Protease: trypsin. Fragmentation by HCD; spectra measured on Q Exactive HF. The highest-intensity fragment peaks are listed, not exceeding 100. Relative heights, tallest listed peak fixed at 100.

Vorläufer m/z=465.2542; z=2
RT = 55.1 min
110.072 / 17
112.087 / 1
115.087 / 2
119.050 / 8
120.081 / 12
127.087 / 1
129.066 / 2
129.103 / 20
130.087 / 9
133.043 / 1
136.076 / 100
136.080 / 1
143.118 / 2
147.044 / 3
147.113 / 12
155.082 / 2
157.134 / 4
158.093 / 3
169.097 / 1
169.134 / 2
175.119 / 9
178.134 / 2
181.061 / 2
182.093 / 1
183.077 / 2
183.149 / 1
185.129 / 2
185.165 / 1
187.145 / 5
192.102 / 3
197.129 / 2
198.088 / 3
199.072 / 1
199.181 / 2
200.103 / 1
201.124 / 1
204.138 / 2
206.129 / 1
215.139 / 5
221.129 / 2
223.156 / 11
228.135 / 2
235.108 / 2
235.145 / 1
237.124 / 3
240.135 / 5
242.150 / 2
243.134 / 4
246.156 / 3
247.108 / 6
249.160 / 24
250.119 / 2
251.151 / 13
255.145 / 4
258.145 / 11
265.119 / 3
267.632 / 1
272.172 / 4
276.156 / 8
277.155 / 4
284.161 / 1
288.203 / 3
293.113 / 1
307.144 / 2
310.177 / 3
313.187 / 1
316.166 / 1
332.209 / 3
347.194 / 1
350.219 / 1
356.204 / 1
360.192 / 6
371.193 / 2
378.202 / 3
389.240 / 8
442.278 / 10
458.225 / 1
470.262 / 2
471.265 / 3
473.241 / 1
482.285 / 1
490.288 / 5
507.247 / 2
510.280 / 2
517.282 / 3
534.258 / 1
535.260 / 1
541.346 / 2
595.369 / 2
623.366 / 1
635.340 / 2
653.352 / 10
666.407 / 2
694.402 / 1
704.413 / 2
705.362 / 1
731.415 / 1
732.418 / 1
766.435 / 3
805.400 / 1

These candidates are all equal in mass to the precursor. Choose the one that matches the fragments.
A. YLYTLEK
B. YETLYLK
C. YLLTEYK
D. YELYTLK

Option A: YLYTLEK. Count of matched b and y ions: 7 for A, 4 for B, 5 for C and 3 for D.

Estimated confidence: 0.99
Fragment ions:
ion	m/z
y1-H2O	129.10
y1-NH3	130.09
imm Y	136.08
y1	147.11
int TL-CO	187.15
int TL-H2O	197.13
int TL	215.14
int YT-CO	237.12
int LE	243.13
int YT-H2O	247.11
a2	249.16
y2-H2O	258.15
int YT	265.12
y2	276.16
b2	277.16
int LYT-H2O	360.19
int LYT	378.20
y3	389.24
y4	490.29
int YTLE	507.25
y5-H2O	635.34
y5	653.35
y6	766.44